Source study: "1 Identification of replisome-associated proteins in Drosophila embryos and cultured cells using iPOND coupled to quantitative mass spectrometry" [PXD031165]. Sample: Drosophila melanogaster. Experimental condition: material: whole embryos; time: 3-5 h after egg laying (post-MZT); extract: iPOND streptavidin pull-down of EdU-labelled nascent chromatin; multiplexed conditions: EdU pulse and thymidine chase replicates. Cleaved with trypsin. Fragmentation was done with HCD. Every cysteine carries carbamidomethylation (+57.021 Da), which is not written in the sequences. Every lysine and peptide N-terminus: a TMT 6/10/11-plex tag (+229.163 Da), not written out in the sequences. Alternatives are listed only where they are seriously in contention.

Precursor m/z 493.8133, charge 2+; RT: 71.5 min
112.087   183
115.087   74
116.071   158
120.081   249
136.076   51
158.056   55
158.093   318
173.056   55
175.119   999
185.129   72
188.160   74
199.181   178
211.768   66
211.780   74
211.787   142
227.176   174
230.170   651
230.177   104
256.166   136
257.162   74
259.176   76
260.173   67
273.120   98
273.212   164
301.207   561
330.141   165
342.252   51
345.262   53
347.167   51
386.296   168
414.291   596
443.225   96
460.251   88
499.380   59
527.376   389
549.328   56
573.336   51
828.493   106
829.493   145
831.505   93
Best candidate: AILLGDR
Estimated confidence: firm
Elemental formula: C41[13C]4H80N11[15N]O12 | Calculated monoisotopic mass: 985.6123 Da | Explained intensity: 72% | Backbone bonds with an ion: 5 of 6 | Source protein: Probable alpha-aspartyl dipeptidase (CG2200, Q9VYH3) | Position in protein: 208-214 | Observed mass: 985.612 Da | Order not shown by the fragments: G5-D6
Matched peaks: {"112.087": "immonium R-NH3", "158.093": "y1-NH3", "173.056": "GD internal", "175.119": "y1", "199.181": "IL-CO internal", "227.176": "IL internal", "230.170": "intact tag", "273.120": "y2-NH3", "273.212": "a1", "301.207": "b1", "330.141": "y3-NH3", "347.167": "y3", "386.296": "a2", "414.291": "b2", "443.225": "y4-NH3", "460.251": "y4", "499.380": "a3", "527.376": "b3", "573.336": "y5"}